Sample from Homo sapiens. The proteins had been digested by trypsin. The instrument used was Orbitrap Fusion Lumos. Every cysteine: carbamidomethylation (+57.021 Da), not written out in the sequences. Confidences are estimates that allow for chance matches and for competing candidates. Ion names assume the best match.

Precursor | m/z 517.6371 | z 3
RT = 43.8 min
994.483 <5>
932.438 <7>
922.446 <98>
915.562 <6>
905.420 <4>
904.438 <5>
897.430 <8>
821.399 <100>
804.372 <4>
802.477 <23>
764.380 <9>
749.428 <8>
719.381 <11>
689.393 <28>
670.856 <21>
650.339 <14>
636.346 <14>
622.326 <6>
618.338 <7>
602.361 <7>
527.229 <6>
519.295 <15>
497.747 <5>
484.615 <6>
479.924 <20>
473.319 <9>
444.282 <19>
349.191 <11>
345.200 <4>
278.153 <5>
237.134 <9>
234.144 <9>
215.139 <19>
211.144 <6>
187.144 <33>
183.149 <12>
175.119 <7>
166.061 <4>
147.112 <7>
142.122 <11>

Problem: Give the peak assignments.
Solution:
m/z 175.12: y1 +R
m/z 473.32: y4 +GLK
m/z 602.36: y5 +E
m/z 689.39: y6 +S
m/z 345.20: y6 2+
m/z 802.48: y7 +L
m/z 915.56: y8 +I
m/z 484.62: y13 3+
m/z 237.13: b2 +VH
m/z 636.35: b6
m/z 749.43: b7 +I
m/z 618.34: b6-H2O

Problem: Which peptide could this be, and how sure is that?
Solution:
1. VHNATLILSEGLKR	0.99
Apparently also in the isolation window: ITGNMGLAMK, 2+, precursor 518.27. Ions: y1 147.11, b2 215.14, y2 278.15, y3 349.19, y5 519.30, y6 650.34, y7 764.38, y8 821.40, y9 922.45